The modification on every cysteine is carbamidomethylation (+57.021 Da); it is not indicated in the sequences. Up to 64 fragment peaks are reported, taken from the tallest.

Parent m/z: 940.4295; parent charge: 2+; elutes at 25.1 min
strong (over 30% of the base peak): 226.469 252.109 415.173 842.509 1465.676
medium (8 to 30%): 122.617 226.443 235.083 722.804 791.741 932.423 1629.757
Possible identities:
  NHYPQDLEYSAQEASK, 0.60
Measured neutral mass: 1878.844 Da
Peaks accounted for: 235.083 = b2-NH3 | 252.109 = b2 | 415.173 = b3 | 1465.676 = y13

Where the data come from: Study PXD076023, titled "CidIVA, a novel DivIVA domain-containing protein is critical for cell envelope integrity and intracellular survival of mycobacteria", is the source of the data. The study examines the function of DivIVA-domain proteins of Mycobacterium smegmatis, here the interaction partners of Msm5083 in lipid biogenesis. Anti-FLAG immunoprecipitates from a strain expressing 3XFLAG-tagged Msm5083 and from a control strain carrying the empty 3XFLAG vector, both grown 12 h, were compared in four biological replicates each. Conditions of this sample: organism: Mycobacterium smegmatis; material: cell lysate immunoprecipitate; treatment: anti-FLAG pull-down; time: 12 h growth. Digestion was done with trypsin. The fragmentation method was HCD, and the measurements were made on orbitrap.